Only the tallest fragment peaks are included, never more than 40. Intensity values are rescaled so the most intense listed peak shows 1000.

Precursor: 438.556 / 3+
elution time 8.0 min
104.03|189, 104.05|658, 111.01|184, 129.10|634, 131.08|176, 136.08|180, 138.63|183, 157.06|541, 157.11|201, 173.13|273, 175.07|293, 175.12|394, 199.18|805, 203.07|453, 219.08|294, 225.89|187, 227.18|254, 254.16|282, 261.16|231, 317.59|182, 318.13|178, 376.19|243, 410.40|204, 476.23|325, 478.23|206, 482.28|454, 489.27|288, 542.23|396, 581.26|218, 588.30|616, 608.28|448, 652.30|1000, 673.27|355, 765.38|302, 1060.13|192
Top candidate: RPLDNNDLDNK
How sure: 99%
Not ruled out: none
PTMs: none
Elemental formula: C53H88N18O21
Monoisotopic mass: 1312.6371 Da
Explained intensity: 22%
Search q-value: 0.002
Order not fixed by the main ion series: R1-P2, L3-D4, N5-D7, N10-K11
Peak annotations:
104.03|189 unassigned, 104.05|658 unassigned, 111.01|184 unassigned, 129.10|634 y1-18, 131.08|176 y2^2, 136.08|180 unassigned, 138.63|183 unassigned, 157.06|541 unassigned, 157.11|201 unassigned, 173.13|273 unassigned, 175.07|293 unassigned, 175.12|394 b3-18^2, 199.18|805 unassigned, 203.07|453 unassigned, 219.08|294 unassigned, 225.89|187 unassigned, 227.18|254 unassigned, 254.16|282 b2, 261.16|231 y2, 317.59|182 unassigned, 318.13|178 unassigned, 376.19|243 y3, 410.40|204 unassigned, 476.23|325 unassigned, 478.23|206 unassigned, 482.28|454 b4, 489.27|288 y4, 542.23|396 unassigned, 581.26|218 unassigned, 588.30|616 unassigned, 608.28|448 unassigned, 652.30|1000 unassigned, 673.27|355 unassigned, 765.38|302 unassigned, 1060.13|192 unassigned

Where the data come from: Origin (species): Saccharomyces cerevisiae. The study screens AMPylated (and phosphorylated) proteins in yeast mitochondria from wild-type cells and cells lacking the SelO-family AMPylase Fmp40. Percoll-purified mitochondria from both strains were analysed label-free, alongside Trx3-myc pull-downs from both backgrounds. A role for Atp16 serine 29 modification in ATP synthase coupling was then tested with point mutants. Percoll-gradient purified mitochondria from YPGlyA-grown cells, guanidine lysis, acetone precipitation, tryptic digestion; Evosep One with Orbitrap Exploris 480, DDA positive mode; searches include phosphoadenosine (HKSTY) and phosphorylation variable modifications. Cleaved with trypsin. Dissociation method: HCD.